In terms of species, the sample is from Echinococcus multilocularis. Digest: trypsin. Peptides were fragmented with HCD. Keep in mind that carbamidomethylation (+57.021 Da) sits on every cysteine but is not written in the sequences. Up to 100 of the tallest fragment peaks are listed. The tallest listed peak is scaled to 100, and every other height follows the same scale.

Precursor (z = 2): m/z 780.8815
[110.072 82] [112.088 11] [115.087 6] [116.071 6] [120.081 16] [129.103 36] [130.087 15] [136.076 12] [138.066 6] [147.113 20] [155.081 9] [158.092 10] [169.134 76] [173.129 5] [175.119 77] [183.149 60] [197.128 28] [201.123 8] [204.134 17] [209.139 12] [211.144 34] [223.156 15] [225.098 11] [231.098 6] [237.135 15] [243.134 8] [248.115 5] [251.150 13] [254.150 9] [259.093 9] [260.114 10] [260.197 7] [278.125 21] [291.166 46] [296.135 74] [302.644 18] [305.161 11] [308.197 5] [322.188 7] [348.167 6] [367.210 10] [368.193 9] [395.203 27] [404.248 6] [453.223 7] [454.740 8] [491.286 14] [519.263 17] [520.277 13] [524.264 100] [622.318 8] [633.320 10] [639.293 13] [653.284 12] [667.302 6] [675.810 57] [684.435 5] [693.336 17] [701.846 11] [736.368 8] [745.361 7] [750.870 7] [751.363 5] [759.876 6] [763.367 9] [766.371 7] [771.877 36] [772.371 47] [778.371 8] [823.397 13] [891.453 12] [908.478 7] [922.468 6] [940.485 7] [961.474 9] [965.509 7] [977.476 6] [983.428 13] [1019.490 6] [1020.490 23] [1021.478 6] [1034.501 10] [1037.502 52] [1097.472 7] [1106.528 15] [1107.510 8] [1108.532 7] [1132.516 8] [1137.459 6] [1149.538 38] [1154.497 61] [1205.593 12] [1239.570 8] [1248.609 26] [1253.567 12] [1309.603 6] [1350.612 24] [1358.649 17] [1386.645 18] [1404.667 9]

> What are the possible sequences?
ASHVEELRDAMFR
Estimated probability: 99%
Could also be: none in contention

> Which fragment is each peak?
mz,ion
524.264,y4
110.072,imm H
175.119,y1
296.135,b3
1037.502,b9
772.371,precursor-17(2+)
1149.538,y9-17
771.877,precursor-18(2+)
395.203,b4
1248.609,y10-17
1020.490,b9-17
278.125,b3-18
1386.645,b12
1358.649,a12
519.263,b9(2+)
693.336,y11-17(2+)
120.081,imm F
237.135,int(HV)
639.293,y5
653.284,b6
209.139,int(HV-28)
891.453,y7-17
225.098,int(SH)
112.088,imm R-17
701.846,y11(2+)
305.161,y2-17
367.210,a4
158.092,y1-17
633.320,y10(2+)
259.093,int(EE)
1239.570,b11
454.740,y7(2+)
736.368,y12-18(2+)
243.134,int(EL)
778.371,y6-17
1108.532,b10
453.223,y3
908.478,y7
745.361,y12(2+)
766.371,b7
322.188,y2
1019.490,b9-18
231.098,int(EE-28)
922.468,b8

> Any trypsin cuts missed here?
Uncut after R8; total 1.

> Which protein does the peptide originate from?
Glucose-6-phosphate isomerase (PGI, A7LKP5), residues 66 to 78.

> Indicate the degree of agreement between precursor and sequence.
Compared with the calculated m/z (780.8830), the error amounts to -1.9 ppm.

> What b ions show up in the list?
b3, b4, b6, b7, b8, b9, b10, b11 and b12.